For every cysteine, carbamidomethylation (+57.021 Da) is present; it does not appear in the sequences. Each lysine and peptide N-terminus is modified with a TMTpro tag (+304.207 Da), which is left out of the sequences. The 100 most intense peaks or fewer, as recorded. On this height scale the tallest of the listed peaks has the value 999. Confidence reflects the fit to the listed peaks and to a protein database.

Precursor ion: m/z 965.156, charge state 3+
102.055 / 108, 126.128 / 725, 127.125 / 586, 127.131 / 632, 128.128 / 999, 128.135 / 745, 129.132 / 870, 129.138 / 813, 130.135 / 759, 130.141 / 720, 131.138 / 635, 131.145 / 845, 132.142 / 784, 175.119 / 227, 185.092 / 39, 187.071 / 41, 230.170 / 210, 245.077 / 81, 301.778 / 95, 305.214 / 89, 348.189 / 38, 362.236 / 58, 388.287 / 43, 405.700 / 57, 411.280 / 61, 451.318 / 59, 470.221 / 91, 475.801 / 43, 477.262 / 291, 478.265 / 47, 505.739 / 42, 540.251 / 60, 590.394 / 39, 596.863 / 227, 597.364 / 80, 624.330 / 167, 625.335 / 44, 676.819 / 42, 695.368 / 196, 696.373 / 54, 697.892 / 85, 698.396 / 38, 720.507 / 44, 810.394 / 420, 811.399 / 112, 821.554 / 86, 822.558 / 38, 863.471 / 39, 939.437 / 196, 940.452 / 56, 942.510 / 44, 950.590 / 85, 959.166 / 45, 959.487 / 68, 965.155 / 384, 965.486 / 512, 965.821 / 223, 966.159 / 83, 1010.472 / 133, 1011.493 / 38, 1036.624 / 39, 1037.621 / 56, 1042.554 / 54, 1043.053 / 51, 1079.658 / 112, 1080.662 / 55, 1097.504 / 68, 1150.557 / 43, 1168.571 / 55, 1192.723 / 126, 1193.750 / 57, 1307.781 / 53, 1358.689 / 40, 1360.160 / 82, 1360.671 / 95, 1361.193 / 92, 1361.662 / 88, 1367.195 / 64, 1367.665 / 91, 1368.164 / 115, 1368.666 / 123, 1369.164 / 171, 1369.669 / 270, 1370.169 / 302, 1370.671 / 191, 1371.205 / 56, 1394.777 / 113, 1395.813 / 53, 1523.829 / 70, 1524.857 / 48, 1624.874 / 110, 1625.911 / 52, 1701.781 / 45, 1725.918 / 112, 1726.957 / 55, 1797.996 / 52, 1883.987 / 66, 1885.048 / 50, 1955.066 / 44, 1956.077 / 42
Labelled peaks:
y1 +R 175.12
y3 +LK 720.51
y4 +T 821.55
y4^2+ 411.28
y5 +E 950.59
y5^2+ 475.80
y7 +IE 1192.72
y7^2+ 596.86
y9 +SD 1394.78
y9^2+ 697.89
y10 +E 1523.83
y11 +T 1624.87
y12 +T 1725.92
y12^2+ 863.47
y14 +SA 1883.99
y14^2+ 942.51
b1 +G 362.24
b2 +D 477.26
b3 +F 624.33
b4 +A 695.37
b5 +D 810.39
b6 +E 939.44
b7 +A 1010.47
b8 +S 1097.50
b20^2+ 1360.16
y2-NH3 590.39
prec-H2O^3+ 959.17
prec-NH3^3+ 959.49
prec^3+ 965.16
int AD 187.07
int DE 245.08
immonium E 102.06
intact tag 305.21
reporter ion 126.13
reporter ion 127.13
reporter ion 127.13
reporter ion 128.13
reporter ion 128.14
reporter ion 129.13
reporter ion 129.14
reporter ion 130.14
reporter ion 130.14
reporter ion 131.14
reporter ion 131.15
reporter ion 132.14
b2 M+1 478.27
y7^2+ M+1 597.36
b3 M+1 625.34
b4 M+1 696.37
y9^2+ M+1 698.40
b5 M+1 811.40
y4 M+1 822.56
prec^3+ M+1 965.49
prec^3+ M+2 965.82
prec^3+ M+3 966.16
b20^2+ M+1 1360.67
Call: GDFADEASATTESDIEETLKR - 0.99
Chemical formula: C110[13C]14H199N27[15N]4O47
Monoisotopic mass: 2892.4486 Da
Cleavages seen: 17 of 20
Observed mass: 2892.446 Da

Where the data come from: Sample from Arabidopsis thaliana. The peptides result from digestion with trypsin. For these measurements the instrument was Q Exactive HF and fragmentation was done by HCD.